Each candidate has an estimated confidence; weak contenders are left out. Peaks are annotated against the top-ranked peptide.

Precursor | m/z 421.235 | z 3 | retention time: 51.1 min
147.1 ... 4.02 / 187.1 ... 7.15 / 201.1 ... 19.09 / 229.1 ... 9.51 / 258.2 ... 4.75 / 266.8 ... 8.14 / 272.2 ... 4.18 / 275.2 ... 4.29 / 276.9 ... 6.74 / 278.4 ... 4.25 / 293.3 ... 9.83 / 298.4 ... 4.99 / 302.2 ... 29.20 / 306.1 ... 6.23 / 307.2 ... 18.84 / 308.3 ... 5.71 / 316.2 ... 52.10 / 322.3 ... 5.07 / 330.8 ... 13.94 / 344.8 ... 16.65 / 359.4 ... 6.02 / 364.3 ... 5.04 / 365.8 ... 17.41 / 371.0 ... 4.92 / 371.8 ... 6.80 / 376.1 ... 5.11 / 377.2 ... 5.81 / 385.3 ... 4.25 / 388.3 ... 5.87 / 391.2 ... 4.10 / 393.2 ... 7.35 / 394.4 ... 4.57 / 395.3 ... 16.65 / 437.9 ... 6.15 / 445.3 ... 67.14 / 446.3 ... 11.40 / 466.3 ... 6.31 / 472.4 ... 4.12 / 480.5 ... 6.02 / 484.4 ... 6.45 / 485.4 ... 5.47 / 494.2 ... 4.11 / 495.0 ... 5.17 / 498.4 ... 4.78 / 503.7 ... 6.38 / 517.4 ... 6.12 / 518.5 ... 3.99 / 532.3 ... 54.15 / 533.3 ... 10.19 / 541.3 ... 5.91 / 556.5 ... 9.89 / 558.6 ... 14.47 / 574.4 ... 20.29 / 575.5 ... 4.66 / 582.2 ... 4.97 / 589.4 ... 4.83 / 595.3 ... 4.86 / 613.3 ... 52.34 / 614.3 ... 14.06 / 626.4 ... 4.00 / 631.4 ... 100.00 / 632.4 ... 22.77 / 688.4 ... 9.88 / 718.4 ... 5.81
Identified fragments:
- 147.1: y1
- 574.4: y5
- 718.4: y7
- 395.3: y8(2+)
- 258.2: b2
- 688.4: b7
- 344.8: b7(2+)
- 385.3: y3-17
- 556.5: y5-18
- 613.3: b6-18
- 445.3: a4
- 316.2: y6(2+) or b6(2+)
- 558.6: b11(2+) or y11-18(2+)
- 631.4: y6 or b6
- 575.5: y5 M+1
- 614.3: b6-18 M+1
Plausible peptides:
* KESQASGATVRK	99%
Theoretical neutral mass: 1260.6786 Da
Intensity explained: 49%
Precursor neutral mass: 1260.683 Da
Stretches of unproven order: K1-E2, S3-Q4, S6-G7, A8-R11

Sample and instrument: The enzyme used for digestion was trypsin. The instrument was LTQ Orbitrap Velos, and the fragmentation method was CID. Fragment masses are of low resolution, good to about 0.5 m/z.